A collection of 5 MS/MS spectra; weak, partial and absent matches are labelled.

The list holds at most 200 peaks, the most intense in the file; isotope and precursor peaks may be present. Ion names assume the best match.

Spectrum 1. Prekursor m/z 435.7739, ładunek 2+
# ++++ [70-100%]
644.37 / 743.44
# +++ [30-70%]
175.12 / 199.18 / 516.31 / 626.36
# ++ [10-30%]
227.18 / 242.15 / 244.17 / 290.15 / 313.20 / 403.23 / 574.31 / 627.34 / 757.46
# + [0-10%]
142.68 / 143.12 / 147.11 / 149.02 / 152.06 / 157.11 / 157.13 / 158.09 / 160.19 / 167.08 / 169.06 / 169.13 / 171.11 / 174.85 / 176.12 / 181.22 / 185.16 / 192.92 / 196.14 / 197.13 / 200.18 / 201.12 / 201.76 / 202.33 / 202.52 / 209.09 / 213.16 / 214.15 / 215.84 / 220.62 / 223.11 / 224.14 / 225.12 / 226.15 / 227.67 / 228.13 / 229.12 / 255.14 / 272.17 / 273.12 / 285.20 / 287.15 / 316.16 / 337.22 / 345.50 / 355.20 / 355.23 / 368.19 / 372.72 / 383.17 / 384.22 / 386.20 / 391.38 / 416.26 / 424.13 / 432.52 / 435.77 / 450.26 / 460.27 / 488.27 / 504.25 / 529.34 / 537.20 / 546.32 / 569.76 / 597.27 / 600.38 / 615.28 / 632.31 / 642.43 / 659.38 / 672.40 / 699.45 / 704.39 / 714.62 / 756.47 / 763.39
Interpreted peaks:
644.37: y5
516.31: y4
199.18: a2
626.36: y5-H2O
175.12: y1
757.46: y6
627.34: y5-NH3
403.23: y3
227.18: b2
290.15: y2
242.15: int. LQ
355.23: b3
273.12: y2-NH3
200.18: a2 13C
214.15: int. LQ-CO
435.77: parent++
158.09: y1-NH3
386.20: y3-NH3
201.12: int. ID-CO
337.22: b3-H2O
229.12: int. ID
176.12: y1 13C
157.11: y1-H2O
Proposed peptide: LLQIIDR, confident

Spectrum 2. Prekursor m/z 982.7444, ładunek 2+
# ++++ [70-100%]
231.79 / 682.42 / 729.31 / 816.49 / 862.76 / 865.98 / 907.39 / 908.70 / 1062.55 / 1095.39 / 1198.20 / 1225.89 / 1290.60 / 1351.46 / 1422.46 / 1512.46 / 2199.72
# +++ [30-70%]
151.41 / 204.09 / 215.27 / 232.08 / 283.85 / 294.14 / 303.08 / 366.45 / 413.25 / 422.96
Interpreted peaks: no assignments
Proposed peptide: no peptide assigned

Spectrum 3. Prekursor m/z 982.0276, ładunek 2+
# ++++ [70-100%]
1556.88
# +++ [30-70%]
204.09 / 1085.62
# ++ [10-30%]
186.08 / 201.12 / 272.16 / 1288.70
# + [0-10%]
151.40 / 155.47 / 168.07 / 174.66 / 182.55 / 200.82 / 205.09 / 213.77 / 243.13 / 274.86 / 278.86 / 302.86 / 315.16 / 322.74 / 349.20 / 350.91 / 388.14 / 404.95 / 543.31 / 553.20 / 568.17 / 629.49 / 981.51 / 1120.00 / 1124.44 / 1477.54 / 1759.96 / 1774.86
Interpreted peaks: no assignments
Proposed peptide: unknown

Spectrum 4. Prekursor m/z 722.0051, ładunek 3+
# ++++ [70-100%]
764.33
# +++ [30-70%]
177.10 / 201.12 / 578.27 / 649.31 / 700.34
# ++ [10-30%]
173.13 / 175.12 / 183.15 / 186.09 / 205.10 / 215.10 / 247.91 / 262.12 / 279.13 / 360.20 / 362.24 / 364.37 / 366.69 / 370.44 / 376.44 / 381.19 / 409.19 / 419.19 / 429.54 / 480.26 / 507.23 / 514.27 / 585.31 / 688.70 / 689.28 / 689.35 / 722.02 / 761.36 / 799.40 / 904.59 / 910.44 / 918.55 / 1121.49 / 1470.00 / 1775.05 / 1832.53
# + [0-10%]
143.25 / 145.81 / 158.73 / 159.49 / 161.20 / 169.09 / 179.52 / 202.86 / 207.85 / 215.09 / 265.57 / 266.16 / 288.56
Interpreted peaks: no assignments
Proposed peptide: no confident match

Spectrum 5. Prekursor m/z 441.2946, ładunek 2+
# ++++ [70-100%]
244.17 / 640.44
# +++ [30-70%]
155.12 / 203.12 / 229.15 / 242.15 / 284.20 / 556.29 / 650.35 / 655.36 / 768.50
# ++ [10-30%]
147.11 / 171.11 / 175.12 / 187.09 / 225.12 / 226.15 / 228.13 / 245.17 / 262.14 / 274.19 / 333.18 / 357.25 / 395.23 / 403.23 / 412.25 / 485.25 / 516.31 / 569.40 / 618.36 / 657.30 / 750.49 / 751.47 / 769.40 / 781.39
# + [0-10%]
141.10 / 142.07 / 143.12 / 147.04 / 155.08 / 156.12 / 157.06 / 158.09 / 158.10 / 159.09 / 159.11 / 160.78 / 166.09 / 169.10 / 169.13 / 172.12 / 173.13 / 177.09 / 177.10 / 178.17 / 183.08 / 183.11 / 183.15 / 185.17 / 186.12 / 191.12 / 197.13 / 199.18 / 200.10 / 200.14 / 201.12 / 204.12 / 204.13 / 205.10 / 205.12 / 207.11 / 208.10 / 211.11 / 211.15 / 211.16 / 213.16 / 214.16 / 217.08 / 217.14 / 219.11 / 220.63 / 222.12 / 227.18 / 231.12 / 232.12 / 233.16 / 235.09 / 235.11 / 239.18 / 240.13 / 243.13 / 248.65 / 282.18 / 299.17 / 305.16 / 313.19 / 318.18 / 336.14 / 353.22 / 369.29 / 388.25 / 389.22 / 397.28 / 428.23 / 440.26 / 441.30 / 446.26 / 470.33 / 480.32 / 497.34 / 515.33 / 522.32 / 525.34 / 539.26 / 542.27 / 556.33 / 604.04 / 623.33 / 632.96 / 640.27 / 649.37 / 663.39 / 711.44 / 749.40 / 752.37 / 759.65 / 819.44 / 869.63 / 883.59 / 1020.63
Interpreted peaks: no assignments
Proposed peptide: no reliable match

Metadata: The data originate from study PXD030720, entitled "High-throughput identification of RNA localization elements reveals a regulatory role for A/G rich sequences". The sample was sourced from Mus musculus. Digestion was done with trypsin. Recorded on Q Exactive HF. Fragment peaks have been charge-reduced to 1+ wherever their charge could be determined.